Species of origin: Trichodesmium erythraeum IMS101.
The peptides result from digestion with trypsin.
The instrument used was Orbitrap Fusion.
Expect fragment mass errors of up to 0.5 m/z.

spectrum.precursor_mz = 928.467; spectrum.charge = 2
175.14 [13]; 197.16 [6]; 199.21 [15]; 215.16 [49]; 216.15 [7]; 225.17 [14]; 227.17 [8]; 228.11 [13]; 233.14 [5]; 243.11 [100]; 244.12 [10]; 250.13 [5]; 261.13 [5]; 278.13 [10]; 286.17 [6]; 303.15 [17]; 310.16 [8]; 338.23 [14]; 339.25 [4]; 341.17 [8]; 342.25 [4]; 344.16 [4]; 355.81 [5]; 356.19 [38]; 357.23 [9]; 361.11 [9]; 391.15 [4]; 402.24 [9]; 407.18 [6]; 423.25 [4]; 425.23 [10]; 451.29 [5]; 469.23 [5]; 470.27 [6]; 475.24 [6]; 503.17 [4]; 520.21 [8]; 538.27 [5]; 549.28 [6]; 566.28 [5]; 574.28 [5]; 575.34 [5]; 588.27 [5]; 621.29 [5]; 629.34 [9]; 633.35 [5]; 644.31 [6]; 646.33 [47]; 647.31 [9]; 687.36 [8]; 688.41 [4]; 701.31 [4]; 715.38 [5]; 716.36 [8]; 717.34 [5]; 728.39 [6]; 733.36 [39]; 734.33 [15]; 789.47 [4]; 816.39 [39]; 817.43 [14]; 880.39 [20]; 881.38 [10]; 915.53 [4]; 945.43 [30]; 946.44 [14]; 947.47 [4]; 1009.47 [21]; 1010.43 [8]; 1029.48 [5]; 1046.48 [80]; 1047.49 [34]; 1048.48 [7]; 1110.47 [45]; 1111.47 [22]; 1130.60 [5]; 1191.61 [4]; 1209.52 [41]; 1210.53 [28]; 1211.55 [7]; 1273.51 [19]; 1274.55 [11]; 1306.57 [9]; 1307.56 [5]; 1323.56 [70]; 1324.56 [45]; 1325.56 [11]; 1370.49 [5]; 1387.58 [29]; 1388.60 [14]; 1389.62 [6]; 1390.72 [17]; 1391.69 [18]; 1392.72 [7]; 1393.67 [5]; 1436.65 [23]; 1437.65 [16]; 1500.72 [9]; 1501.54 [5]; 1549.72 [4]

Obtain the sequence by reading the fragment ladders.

The neutral mass is 1854.919 Da for the 2+ precursor at m/z 928.467.

Here is the y series, read from the C-terminus and starting from water plus a proton (19.018):
y1 175.14: +156.12 = R
y2 303.15: +128.01 = K/Q
y3 402.24: +99.09 = V
y4 549.28: +147.04 = F
y5 646.33: +97.05 = P
y6 733.36: +87.03 = S
y7 880.39: +147.03 = perhaps F, or M(+15.99)
y8 1009.47: +129.08 = E
y9 1110.47: +101.00 = T
y10 1273.51: +163.04 = Y
y11 1387.58: +114.07 = N
y12 1500.72: +113.14 = L/I
The last y ion falls 355.21 short of MH+, which corresponds to unidentified residues

Stepping through the b ions from the N-terminus, beginning from a proton (1.007):
b2 243.11: +242.10 = possibly E + L/I, or K/Q + N
b3 356.19: +113.08 = L/I
b4 469.23: +113.04 = L/I
b? 1307.56: +838.33 = unidentified residues

These singly charged ions give only part of the sequence: <242.10>LLNYTE<147.03>SPFV(K/Q)R. Any L could be I.

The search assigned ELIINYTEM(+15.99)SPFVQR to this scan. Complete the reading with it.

242.10 Da is EL, whose residues add up to 242.127.
147.03 Da is M(+15.99), whose residues add up to 147.035.
Calculated mass 1854.919 Da; observed 1854.919 Da.

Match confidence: 0.99
Annotation:
* 243.11 = b2
* 215.16 = a2
* 646.33 = y5
* 1110.47 = y9
* 733.36 = y6
* 356.19 = b3
* 1387.58 = y11
* 1436.65 = b12-H2O
* 1111.47 = y9 isotope
* 1009.47 = y8
* 880.39 = y7
* 1273.51 = y10
* 303.15 = y2
* 734.33 = y6 isotope
* 338.23 = b3-H2O
* 1388.60 = y11 isotope
* 225.17 = b2-H2O
* 175.14 = y1
* 1274.55 = y10 isotope
* 881.38 = y7 isotope
* 357.23 = b3 isotope
* 647.31 = y5 isotope
* 402.24 = y3
* 629.34 = y5-NH3
* 1500.72 = y12
* 716.36 = y6-NH3
* 1010.43 = y8 isotope
* 549.28 = y4
* 286.17 = y2-NH3
* 728.39 = b6-H2O
* 566.28 = b5-NH3
* 469.23 = b4
* 715.38 = y6-H2O
* 451.29 = b4-H2O
* 1307.56 = b11
* 1370.49 = y11-NH3
* 1501.54 = y12 isotope